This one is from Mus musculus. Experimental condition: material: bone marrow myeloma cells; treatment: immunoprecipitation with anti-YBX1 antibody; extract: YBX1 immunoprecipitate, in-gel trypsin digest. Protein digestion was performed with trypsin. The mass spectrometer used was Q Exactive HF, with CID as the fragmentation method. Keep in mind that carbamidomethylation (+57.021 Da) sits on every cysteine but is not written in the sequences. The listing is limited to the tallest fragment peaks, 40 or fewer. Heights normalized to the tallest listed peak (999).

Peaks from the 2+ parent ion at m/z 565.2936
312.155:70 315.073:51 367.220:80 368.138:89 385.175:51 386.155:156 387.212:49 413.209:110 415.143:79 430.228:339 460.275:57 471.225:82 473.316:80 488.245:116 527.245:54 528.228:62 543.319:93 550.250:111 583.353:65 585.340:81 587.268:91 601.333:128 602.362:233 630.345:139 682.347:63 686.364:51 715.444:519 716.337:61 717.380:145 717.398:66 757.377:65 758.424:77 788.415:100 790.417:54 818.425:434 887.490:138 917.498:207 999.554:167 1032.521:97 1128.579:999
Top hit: PDVTSSLPEGK
P(correct): 0.99
Modified residues: none
Formula: C48H80N12O19
Calculated monoisotopic mass: 1128.5663 Da
Backbone bonds with an ion: 7 of 10
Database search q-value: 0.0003
Observed mass: 1128.573 Da
Marked peaks: y4+ = 430.23 | y5+ = 543.32 | y6+ = 630.35 | y7+ = 717.38 | y8+ = 818.43 | y9+ = 917.50 | y10+ = 1032.52 | b3+ = 312.16 | b6+ = 587.27 | b7-H2O+ = 682.35